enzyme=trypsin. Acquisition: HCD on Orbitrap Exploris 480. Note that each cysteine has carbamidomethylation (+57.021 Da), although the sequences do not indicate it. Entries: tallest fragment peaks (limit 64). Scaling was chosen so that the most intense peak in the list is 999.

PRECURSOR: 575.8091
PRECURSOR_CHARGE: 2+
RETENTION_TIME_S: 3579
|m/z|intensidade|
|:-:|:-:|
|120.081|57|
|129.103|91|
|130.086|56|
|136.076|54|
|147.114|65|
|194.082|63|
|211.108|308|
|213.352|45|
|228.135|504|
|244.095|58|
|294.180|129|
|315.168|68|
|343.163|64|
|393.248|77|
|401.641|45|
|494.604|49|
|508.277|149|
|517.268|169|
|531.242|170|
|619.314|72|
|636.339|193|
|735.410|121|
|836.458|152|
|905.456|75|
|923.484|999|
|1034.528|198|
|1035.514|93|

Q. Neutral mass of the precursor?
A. 1149.604 Da, found by subtracting 1.00728 from the m/z and multiplying the difference by 2.

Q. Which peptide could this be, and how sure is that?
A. VQSTVQDVFK, confident

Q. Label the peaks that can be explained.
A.
| m/z | ion |
|---|---|
| 923.484 | y8 |
| 228.135 | b2 |
| 211.108 | b2-NH3 |
| 1034.528 | y9-NH3 |
| 636.339 | y5 |
| 517.268 | y9-H2O++ |
| 836.458 | y7 |
| 508.277 | y4 |
| 294.180 | y2 |
| 735.410 | y6 |
| 129.103 | y1-H2O |
| 393.248 | y3 |
| 619.314 | y5-NH3 |
| 315.168 | b3 |
| 147.114 | y1 |
| 343.163 | internal VQD |
| 244.095 | internal QD |
| 120.081 | Imm-F |
| 130.086 | y1-NH3 |

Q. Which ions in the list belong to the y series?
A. y1, y2, y3, y4, y5, y6, y7 and y8.